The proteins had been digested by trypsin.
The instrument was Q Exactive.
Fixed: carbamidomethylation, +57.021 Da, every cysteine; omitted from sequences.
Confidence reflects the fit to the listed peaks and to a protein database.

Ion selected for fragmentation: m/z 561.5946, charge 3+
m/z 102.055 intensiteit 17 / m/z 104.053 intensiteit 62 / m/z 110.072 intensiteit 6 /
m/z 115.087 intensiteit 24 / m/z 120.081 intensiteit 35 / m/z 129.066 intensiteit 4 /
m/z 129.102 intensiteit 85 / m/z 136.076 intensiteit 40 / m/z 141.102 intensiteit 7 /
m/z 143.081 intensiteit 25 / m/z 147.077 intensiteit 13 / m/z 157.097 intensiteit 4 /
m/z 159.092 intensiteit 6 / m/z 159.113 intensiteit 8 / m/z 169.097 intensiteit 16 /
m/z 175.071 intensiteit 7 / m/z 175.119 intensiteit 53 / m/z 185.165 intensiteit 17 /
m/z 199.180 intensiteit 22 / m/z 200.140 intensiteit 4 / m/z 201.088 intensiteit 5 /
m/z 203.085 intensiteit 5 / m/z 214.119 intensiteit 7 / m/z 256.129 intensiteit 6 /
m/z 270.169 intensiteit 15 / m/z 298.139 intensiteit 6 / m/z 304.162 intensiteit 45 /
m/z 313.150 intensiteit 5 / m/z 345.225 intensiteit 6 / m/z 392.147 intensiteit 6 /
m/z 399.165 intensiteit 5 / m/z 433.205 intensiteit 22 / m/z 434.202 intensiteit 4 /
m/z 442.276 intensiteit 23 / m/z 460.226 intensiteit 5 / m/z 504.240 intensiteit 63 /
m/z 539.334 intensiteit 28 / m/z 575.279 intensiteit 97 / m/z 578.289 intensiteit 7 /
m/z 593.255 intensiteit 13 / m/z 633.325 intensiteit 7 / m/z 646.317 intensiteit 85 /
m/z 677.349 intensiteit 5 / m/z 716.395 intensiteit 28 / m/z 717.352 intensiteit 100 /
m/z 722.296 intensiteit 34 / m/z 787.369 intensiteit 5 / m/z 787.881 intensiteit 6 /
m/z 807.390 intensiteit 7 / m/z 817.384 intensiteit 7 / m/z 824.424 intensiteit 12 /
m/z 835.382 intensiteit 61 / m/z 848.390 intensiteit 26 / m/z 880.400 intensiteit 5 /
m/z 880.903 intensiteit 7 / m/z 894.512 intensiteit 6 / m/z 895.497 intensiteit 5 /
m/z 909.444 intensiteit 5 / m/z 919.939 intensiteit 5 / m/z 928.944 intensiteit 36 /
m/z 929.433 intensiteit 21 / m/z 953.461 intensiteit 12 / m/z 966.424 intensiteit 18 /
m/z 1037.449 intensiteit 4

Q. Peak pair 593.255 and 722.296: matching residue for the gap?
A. They sit 129.041 apart, and that matches glutamate (E) (residue mass 129.043).

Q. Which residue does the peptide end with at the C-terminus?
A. That is arginine (R).

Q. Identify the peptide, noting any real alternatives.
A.
1. SDKFDELMAAAAEER | very high, 99%

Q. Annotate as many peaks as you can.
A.
immonium E 102.055
immonium M 104.053
int AA-CO 115.087
immonium F 120.081
int AA 143.081
a2 175.071
y1 175.119
int AE 201.088
int MA 203.085
int AAA 214.119
y2 304.162
b3-H2O 313.150
int FDE 392.147
y3 433.205
y4 504.240
y5 575.279
b5 593.255
y6 646.317
y7 717.352
b6 722.296
a7 807.390
b7 835.382
y8 848.390
b8 966.424
b9 1037.449

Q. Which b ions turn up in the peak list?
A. b5, b6, b7, b8 and b9.

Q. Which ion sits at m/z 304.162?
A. m/z 304.162 represents y2, namely the last 2 residues (ER), charge 1+.

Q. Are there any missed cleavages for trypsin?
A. 1, after K3.

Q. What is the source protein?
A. DNA/RNA-binding protein Alba-like domain-containing protein (SHCRBa_170_C07_R_130, A0A059Q1G5, Saccharum hybrid), residues 123 to 137.